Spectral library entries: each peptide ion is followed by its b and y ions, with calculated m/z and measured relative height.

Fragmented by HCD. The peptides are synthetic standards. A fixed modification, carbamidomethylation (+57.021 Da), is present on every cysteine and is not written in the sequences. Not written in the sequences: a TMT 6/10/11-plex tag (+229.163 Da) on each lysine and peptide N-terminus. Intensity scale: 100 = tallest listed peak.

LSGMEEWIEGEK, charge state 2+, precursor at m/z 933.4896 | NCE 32
	343.2543:74 = b1
	376.2757:88 = y1
	430.2863:29 = b2
	487.3078:18 = b3
	505.3183:15 = y2
	562.3398:100 = y3
	618.3483:23 = b4
	691.3824:80 = y4
	747.3909:45 = b5
	804.4664:42 = y5
	876.4334:80 = b6
	990.5458:53 = y6
	1062.5127:55 = b7
	1119.5884:37 = y7
	1175.5968:49 = b8
	1248.6310:22 = y8
	1304.6394:52 = b9
	1361.6609:14 = b10
	1379.6714:7 = y9
	1436.6929:26 = y10
	1490.7035:25 = b11
	1523.7250:57 = y11

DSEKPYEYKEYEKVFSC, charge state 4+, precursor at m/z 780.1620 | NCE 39
	179.0485:67 = y1
	266.0805:47 = y2
	345.1971:100 = b1
	413.1489:5 = y3
	432.2292:29 = b2
	459.7685:62 = b4 2+
	508.2949:6 = b5 2+
	561.2718:63 = b3
	589.8265:22 = b6 2+
	610.0081:7 = b9 3+
	653.0222:20 = b10 3+
	654.3478:40 = b7 2+
	735.8795:16 = b8 2+
	750.3909:17 = b12 3+
	824.4445:7 = y9 2+
	853.1254:3 = y14 3+
	869.4752:24 = y5
	905.9761:7 = y10 2+
	914.5084:6 = b9 2+
	918.5297:17 = b4
	925.1503:8 = y16 3+
	970.4974:5 = y11 2+
	979.0297:4 = b10 2+
	980.5331:3 = b16 3+
	998.5178:13 = y6
	1060.5614:4 = b11 2+
	1100.5554:13 = y13 2+
	1125.0826:8 = b12 2+
	1161.5812:13 = y7
	1290.6238:11 = y8
	1307.6884:8 = b7
	1470.7517:3 = b8

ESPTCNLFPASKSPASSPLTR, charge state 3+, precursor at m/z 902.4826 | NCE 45
	175.1190:63 = y1
	276.1666:13 = y2
	359.2128:98 = b1
	446.2448:100 = b2
	486.3035:32 = y4
	543.2976:7 = b3
	573.3355:12 = y5
	644.3453:43 = b4
	660.3675:9 = y6
	680.3933:3 = y11 2+
	731.4046:4 = y7
	764.4382:8 = y13 2+
	804.3759:39 = b5
	828.4574:33 = y8
	915.4894:17 = y9
	918.4188:80 = b6
	1031.5029:18 = b7
	1178.5713:7 = b8
	1272.7473:3 = y10
	1430.8164:4 = y12
	1527.8693:13 = y13
	1674.9376:3 = y14

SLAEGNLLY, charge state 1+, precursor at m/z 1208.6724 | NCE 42
	317.2022:100 = b1
	430.2863:73 = b2
	501.3234:54 = b3
	630.3660:46 = b4
	687.3875:40 = b5
	801.4304:48 = b6
	914.5145:3 = b7

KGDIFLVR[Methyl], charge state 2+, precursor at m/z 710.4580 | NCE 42
	189.1346:100 = y1
	288.2030:5 = y2
	401.2871:3 = y3
	436.7839:27 = b4 2+
	510.3181:59 = b5 2+
	548.3555:3 = y4
	566.8602:23 = b6 2+
	587.4281:8 = b1
	616.3943:4 = b7 2+
	644.4496:3 = b2
	661.4396:37 = y5
	759.4765:35 = b3
	776.4665:2 = y6
	833.4880:5 = y7
	872.5605:10 = b4
	1019.6290:14 = b5
	1132.7130:6 = b6

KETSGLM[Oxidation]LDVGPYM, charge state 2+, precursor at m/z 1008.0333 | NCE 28
	313.1216:8 = y2
	410.1744:33 = y3
	467.1959:32 = y4
	566.2643:8 = y5
	587.4281:5 = b1
	611.3493:11 = b7 2+
	667.8914:8 = b8 2+
	681.2913:5 = y6
	716.4707:4 = b2
	725.4048:100 = b9 2+
	774.9390:81 = b10 2+
	803.4498:58 = b11 2+
	817.5184:2 = b3
	851.9761:6 = b12 2+
	904.5504:4 = b4
	933.5078:36 = b13 2+
	961.5718:2 = b5
	1074.6559:6 = b6
	1221.6913:5 = b7
	1334.7754:5 = b8
	1449.8024:14 = b9
	1548.8707:12 = b10
	1605.8922:9 = b11

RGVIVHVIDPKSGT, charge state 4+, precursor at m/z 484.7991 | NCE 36
	120.0655:3 = y1
	297.8624:11 = b6 3+
	328.2263:2 = b4 2+
	330.8852:3 = b7 3+
	359.7185:4 = y5 2+
	377.7605:21 = b5 2+
	406.9222:14 = b9 3+
	446.2899:100 = b6 2+
	495.8241:20 = b7 2+
	542.3612:4 = b3
	552.3661:2 = b8 2+
	558.3591:2 = b11 3+
	609.8796:9 = b9 2+
	621.3769:3 = y4
	655.4453:2 = b4
	718.4297:19 = y5
	754.5137:12 = b5
	833.4566:5 = y6
	891.5726:1 = b6